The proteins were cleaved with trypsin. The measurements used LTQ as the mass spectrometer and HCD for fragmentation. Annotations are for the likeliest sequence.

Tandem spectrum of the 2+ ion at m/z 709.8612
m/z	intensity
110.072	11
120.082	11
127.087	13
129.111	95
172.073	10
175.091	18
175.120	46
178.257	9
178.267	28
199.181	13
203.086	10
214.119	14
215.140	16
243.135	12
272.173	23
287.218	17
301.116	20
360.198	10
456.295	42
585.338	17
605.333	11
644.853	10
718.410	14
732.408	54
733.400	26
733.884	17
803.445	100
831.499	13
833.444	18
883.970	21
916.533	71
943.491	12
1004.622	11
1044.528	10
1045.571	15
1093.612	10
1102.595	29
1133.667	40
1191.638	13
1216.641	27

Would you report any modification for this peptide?
No, none.

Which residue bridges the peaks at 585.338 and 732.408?
They sit 147.070 apart, and that matches phenylalanine (F) (residue mass 147.068).

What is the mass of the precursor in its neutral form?
Multiplying (m/z − 1.00728) by 2 gives a neutral mass of 1417.708 Da.

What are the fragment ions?
y1 (175.120) | y4 (456.295) | y5 (585.338) | y6 (732.408) | y7 (803.445) | y8 (916.533) | y9 (1045.571) | y10 (1102.595) | y11 (1216.641) | b2 (203.086) | a2 (175.091) | int(NG) (172.073) | int(EI-CO) (215.140) | int(EI) (243.135) | int(NGE) (301.116) | Imm-F (120.082)

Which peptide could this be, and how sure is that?
AMNGEIAFEPALR
Confidence: 99%

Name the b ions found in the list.
b2.

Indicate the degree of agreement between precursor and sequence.
m/z calculated: 709.8585. Resulting error: +3.8 ppm.

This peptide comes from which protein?
Phosphoserine phosphatase (serB, Q2K6H3), residues 117 to 129.

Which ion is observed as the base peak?
The ion at m/z 803.445 is y7, corresponding to the last 7 residues (AFEPALR), charge 1+.